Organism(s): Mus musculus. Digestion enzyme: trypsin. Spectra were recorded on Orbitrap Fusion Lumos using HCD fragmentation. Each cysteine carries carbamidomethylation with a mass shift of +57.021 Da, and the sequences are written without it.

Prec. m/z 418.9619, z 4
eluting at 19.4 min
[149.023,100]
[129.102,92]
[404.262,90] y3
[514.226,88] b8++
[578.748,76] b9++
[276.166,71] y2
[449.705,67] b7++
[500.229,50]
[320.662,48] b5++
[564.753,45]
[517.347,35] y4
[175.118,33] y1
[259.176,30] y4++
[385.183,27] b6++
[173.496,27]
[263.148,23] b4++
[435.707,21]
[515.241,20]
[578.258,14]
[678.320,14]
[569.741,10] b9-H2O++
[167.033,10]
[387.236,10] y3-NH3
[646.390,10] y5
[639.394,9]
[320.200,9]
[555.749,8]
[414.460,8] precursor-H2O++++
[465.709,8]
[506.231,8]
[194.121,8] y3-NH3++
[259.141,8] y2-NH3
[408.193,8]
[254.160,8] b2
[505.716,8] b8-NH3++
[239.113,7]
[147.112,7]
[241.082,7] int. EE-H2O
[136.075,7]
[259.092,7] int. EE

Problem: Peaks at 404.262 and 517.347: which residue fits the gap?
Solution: Gap: 113.085 | Match: leucine or isoleucine (L/I) | Residue mass: 113.084

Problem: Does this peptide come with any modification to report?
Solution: No, none to report.

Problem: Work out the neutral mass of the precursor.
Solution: 1671.818 Da, from (m/z − 1.00728) × 4.

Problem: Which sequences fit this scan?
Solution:
- RPRDDEEEELKTR, 0.99

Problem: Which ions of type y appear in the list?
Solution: y1, y2, y3, y4 and y5.

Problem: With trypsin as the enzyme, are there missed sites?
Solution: Missed after R3 and K11; count 2.